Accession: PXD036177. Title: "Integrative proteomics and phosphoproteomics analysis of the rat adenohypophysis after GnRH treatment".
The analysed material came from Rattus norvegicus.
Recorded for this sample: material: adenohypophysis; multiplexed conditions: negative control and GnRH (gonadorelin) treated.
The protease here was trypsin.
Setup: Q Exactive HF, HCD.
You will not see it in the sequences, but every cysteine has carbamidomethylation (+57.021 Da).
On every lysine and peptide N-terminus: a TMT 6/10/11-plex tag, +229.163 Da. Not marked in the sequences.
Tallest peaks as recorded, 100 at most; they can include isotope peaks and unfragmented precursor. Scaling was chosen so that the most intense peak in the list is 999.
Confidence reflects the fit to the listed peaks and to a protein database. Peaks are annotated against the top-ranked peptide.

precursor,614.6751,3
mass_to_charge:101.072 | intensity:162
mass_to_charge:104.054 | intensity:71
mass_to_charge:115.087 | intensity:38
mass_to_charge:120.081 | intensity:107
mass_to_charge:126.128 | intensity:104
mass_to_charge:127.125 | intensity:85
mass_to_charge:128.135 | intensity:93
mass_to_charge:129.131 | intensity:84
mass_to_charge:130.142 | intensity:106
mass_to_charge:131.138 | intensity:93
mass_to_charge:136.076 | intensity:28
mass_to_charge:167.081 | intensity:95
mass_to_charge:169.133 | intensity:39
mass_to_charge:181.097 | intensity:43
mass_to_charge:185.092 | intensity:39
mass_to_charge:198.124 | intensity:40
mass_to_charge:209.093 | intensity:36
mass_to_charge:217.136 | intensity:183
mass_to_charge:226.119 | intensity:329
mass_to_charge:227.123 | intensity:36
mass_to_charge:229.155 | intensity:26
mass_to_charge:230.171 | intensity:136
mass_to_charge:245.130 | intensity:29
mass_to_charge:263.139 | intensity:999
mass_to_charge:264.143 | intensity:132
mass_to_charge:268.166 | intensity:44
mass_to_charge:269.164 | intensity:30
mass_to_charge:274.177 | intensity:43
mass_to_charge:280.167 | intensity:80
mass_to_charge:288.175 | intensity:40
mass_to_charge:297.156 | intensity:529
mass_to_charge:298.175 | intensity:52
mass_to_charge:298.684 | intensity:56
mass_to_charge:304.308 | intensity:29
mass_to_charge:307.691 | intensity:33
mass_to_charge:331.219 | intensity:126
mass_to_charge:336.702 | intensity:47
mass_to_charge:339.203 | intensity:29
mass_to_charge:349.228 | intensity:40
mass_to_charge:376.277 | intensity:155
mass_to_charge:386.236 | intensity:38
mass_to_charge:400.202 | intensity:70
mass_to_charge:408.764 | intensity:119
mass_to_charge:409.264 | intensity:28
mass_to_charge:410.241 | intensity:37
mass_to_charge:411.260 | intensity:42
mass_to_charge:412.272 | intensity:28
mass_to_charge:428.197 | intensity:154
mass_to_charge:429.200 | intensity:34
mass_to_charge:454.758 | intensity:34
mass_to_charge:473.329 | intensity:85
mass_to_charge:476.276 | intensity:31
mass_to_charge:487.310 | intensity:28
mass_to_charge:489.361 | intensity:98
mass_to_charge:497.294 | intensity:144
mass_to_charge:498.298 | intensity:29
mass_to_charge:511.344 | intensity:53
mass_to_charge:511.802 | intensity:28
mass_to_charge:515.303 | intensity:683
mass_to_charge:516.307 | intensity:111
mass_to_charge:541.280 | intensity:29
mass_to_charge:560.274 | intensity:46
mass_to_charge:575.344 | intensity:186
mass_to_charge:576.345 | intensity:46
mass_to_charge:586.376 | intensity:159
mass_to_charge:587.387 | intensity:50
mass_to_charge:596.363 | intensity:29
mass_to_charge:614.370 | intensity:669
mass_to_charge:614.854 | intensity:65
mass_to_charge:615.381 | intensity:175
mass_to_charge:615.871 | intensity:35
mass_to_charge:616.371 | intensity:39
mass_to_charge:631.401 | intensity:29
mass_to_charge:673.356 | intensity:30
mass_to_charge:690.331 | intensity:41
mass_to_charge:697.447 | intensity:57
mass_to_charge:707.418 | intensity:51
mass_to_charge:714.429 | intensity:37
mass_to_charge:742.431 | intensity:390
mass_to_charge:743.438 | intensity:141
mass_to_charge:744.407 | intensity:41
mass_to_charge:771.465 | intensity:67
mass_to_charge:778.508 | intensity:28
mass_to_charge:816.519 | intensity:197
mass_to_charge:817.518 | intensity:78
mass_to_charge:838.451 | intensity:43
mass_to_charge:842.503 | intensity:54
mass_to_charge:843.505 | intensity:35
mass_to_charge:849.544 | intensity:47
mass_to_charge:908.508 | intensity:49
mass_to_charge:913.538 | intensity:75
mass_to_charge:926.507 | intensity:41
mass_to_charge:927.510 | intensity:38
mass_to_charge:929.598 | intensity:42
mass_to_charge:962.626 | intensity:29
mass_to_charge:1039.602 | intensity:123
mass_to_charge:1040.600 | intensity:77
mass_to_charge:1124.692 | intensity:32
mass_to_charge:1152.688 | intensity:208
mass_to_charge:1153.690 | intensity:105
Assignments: {"263.139": "y2", "690.331": "y6", "331.219": "b1", "515.303": "b3", "742.431": "b5", "1039.602": "b8", "1152.688": "b9", "245.130": "y2-18", "497.294": "b3-18", "596.363": "b4-18", "908.508": "b7-18", "487.310": "a3", "1124.692": "a9", "280.167": "PSL-18 internal", "297.156": "PQA internal", "298.175": "PSL internal", "339.203": "LPQ internal", "410.241": "LPQA internal", "411.260": "PSLL internal", "428.197": "PQAM internal", "101.072": "imm(Q)", "104.054": "imm(M)", "120.081": "imm(F)", "230.171": "cleaved tag", "126.128": "reporter ion", "127.125": "reporter ion", "128.135": "reporter ion", "129.131": "reporter ion", "130.142": "reporter ion", "131.138": "reporter ion", "264.143": "y2 iso1", "429.200": "PQAM internal iso1", "498.298": "b3-18 iso1", "516.307": "b3 iso1", "743.438": "b5 iso1", "1040.600": "b8 iso1", "1153.690": "b9 iso1"}
Ranking:
* TPSVQPSLLPQAMPF, confident
Chemical formula: C82[13C]4H137N18[15N]O23S
Monoisotopic mass: 1840.9960 Da
Precursor mass error: +4.1 ppm
Share of listed intensity explained: 54%
Bond coverage: 6 of 14
From protein: Nucleoporin 214 (Nup214, D4ACK1)
Cleavage: one end was not made by the enzyme
Stretches of unproven order: P2-S3, V4-Q5, P6-L8, P10-M13, P14-F15